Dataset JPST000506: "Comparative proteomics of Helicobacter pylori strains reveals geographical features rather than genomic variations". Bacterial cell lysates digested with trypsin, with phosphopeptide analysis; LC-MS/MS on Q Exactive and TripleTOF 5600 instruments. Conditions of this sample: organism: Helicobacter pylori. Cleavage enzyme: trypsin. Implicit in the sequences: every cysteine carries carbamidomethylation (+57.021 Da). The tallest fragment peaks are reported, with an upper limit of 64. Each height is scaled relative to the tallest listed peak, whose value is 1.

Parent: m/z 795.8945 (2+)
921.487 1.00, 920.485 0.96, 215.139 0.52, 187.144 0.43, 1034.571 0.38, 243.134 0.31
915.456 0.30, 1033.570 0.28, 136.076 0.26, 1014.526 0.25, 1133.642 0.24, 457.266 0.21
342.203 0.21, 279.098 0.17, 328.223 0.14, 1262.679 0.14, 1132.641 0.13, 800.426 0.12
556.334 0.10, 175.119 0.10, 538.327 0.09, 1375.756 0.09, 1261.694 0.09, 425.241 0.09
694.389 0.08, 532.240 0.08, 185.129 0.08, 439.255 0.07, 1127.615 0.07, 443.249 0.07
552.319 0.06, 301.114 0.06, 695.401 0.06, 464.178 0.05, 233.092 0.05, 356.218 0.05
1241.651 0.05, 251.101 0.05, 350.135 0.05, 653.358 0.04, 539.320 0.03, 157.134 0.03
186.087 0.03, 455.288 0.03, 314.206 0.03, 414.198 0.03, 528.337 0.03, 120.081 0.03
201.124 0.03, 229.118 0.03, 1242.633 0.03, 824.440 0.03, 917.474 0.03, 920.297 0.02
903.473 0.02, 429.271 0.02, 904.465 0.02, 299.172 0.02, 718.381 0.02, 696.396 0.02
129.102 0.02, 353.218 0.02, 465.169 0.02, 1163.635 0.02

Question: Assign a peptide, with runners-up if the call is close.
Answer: YDANLVDFTTYLR (99%)

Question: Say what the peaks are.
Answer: imm. F (120.081); imm. Y (136.076); y1 (175.119); a2 (251.101); b2 (279.098); b3 (350.135); b4 (464.178); y4 (552.319); y5 (653.358); y6 (800.426); y7 (915.456); y8 (1014.526); y9 (1127.615); y10 (1241.651)

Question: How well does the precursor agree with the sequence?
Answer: Theoretical m/z = 795.8936, thus error = +1.2 ppm.

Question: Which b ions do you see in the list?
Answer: b2, b3 and b4.